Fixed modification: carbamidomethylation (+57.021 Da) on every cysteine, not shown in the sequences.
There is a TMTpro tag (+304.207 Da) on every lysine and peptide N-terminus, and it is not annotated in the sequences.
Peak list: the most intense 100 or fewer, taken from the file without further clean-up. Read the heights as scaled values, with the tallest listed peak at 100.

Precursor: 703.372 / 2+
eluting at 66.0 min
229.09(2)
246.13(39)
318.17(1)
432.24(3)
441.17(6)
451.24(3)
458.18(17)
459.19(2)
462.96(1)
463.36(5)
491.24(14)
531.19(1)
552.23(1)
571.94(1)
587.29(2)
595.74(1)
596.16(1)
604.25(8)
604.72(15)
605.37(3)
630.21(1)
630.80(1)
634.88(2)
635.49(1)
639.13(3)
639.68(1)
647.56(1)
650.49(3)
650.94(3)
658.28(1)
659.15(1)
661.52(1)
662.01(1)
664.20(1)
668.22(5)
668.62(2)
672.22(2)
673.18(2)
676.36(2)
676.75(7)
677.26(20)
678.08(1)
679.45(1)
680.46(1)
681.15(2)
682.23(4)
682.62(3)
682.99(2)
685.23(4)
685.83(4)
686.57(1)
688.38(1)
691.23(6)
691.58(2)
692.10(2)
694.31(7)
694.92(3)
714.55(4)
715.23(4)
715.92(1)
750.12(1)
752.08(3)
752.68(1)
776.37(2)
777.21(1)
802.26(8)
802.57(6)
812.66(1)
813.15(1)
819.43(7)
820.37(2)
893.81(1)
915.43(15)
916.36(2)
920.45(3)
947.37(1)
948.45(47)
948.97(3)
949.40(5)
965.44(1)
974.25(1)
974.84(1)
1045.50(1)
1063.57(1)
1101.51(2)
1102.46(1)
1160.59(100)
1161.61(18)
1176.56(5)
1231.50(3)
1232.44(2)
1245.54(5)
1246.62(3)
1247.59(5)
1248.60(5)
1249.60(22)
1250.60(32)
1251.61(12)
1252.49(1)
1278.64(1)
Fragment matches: 1160.59 b8, 948.45 b6, 246.13 y2, 1161.61 b8 iso1, 458.18 y4, 915.43 y9, 491.24 b1, 604.25 b2, 802.26 y8, 694.31 prec-H2O²⁺, 819.43 b5, 441.17 y4-NH3, 691.23 b3, 463.36 a1, 715.23 y7, 1231.50 b9, 920.45 a6, 229.09 y2-NH3, 916.36 y9 iso1, 820.37 b5 iso1, 459.19 y4 iso1, 1232.44 b9 iso1
Match: WLSGAEPDAR
Conf.: 0.99
Mods: only the fixed ones; Calculated mass: 1404.7322 Da; Matched intensity: 55%; Neutral mass: 1404.729 Da; Residues whose order the peaks leave open: G4-A5, P7-D8

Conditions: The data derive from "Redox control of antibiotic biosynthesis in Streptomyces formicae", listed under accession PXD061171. This sample is of Streptomyces formicae origin. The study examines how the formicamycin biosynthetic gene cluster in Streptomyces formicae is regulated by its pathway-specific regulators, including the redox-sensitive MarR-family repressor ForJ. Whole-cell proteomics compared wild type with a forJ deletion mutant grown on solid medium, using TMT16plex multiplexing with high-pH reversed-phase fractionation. Experimental condition: material: whole-cell biomass; medium: SFM agar; time: 5 days growth. The proteins underwent trypsin digestion. How were the spectra acquired? On Orbitrap Eclipse, using CID. Fragment tolerance: 0.5 m/z.